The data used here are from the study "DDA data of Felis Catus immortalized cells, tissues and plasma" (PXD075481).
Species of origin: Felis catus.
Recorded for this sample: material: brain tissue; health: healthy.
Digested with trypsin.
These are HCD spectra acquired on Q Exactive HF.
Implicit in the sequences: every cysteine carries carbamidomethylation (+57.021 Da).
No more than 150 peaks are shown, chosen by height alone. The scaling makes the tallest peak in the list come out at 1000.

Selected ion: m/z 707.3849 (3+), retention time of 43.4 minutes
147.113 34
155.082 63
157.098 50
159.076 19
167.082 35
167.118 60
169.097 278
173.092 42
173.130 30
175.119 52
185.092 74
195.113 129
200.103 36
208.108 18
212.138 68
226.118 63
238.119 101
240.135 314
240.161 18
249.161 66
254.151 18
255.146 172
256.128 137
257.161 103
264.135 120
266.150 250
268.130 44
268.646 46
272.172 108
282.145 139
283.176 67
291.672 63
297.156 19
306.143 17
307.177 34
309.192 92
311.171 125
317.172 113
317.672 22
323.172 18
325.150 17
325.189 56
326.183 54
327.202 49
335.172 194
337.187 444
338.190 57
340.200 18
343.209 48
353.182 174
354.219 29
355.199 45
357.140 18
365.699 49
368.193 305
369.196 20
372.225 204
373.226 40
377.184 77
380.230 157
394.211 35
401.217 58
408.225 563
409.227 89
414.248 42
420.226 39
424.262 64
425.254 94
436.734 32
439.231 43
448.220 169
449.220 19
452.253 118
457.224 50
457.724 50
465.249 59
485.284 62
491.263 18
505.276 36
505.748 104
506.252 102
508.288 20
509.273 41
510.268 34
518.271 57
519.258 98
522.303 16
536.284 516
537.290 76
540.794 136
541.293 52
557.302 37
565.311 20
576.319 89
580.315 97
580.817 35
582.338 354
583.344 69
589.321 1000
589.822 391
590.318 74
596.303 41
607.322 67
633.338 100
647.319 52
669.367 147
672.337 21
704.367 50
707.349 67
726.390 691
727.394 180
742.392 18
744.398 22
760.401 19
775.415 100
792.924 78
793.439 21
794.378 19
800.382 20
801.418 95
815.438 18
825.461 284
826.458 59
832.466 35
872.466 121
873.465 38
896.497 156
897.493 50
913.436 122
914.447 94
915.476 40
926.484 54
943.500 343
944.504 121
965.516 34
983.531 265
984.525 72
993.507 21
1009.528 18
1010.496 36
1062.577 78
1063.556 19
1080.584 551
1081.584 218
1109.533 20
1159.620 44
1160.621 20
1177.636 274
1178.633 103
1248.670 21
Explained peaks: int(VG) (157.098), int(SA) (159.076), int(PS-H2O) (167.082), int(PP-CO) (167.118), b2 (169.097), y1 (175.119), int(PS) (185.092), int(PP) (195.113), int(AQ) (200.103), int(QP) (226.118), int(PSA-H2O) (238.119), int(APA) (240.135), y2-NH3 (255.146), int(PSA) (256.128), int(PPS-H2O) (264.135), b3 (266.150), y2 (272.172), int(PPS) (282.145), y6^2 (291.672), int(AQP) (297.156), a4 (309.192), int(APAA) (311.171), int(QPP) (323.172), y3-NH3 (326.183), b4 (337.187), b4 13C (338.190), y3 (343.209), int(APPS) (353.182), int(PSAV) (355.199), int(PAAQ) (368.193), int(PAAQ) 13C (369.196), a5 (380.230), int(AQPP) (394.211), b5 (408.225), b5 13C (409.227), y4 (414.248), int(PPSAV) (452.253), int(PAAQP) (465.249), y5 (485.284), int(PPAAAP) (505.276), a6 (508.288), int(PPSAVG) (509.273), b6-H2O (518.271), b6-NH3 (519.258), b6 (536.284), b6 13C (537.290), y12^2 (540.794), y12^2 13C (541.293), y6-NH3 (565.311), y13-H2O^2 (580.315), y13-H2O^2 13C (580.817), y6 (582.338), y6 13C (583.344), y13^2 (589.321), y13^2 13C (589.822), y13^2 13C2 (590.318), b7 (633.338), y7 (669.367), y8 (726.390), y8 13C (727.394), y17^2 (744.398), y18^2 (792.924), b9 (801.418), y9 (825.461), y9 13C (826.458), b10 (872.466), b10 13C (873.465), y10 (896.497), y10 13C (897.493), b11 (943.500), b11 13C (944.504), y11-H2O (965.516), y11 (983.531), y11 13C (984.525), y12-H2O (1062.577), y12-NH3 (1063.556), y12 (1080.584), y12 13C (1081.584), y13-H2O (1159.620), y13-H2O 13C (1160.621), y13 (1177.636), y13 13C (1178.633), y14 (1248.670)
First choice: PAPAAQPPAAAPPSAVGSPAAAPR, probability 99%
Modified residues: none
Elemental formula: C94H150N28O28
Calculated mass: 2119.1174 Da
Mass error: +7.3 ppm
Bonds covered: 21 of 23
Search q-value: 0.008
Species: Felis catus
Order not fixed by the main ion series: P1-A2, P8-A9